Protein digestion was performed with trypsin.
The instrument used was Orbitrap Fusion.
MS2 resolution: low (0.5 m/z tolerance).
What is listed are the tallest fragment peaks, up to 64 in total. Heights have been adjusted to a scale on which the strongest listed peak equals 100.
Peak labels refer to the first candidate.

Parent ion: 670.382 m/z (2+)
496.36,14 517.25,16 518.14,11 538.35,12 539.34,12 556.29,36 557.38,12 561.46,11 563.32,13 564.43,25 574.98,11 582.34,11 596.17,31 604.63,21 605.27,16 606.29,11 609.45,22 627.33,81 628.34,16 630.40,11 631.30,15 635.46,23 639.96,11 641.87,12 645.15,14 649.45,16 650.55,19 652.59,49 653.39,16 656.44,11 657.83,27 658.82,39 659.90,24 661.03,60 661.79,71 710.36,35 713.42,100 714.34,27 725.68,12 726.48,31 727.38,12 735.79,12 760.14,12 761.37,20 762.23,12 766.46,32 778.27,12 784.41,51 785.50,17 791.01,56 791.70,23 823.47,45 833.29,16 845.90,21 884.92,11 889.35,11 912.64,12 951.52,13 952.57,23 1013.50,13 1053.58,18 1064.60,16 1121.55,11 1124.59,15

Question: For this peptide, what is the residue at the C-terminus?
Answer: L/I = leucine or isoleucine.

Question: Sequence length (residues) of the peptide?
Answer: Length: 13 residues.

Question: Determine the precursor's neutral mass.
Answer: First m/z − 1.00728, then × 2: 1338.749 Da.

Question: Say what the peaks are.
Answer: y7 at 713.42, b6 at 627.33, prec-H2O++ at 661.03, y8 at 784.41, b8 at 823.47, b5 at 556.29, y7 13C at 714.34, y8 13C at 785.50, b6 13C at 628.34, b10 at 1064.60, y5 at 517.25, y11-NH3 at 1124.59, b9 at 951.52, y10 at 1013.50, b5-NH3 at 539.34, b5 13C at 557.38, y9 at 912.64, b5-H2O at 538.35, b11 at 1121.55

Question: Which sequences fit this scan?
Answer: VVQTQAPVQLGSL, probability 0.99

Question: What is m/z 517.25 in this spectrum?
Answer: m/z 517.25 represents y5, namely the last 5 residues (QLGSL), charge 1+.

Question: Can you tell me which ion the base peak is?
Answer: What appears at m/z 713.42 is y7, namely the last 7 residues (PVQLGSL), charge 1+.

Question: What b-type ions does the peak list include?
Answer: b5, b6, b8, b9, b10 and b11.

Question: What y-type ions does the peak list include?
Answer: y5, y7, y8, y9 and y10.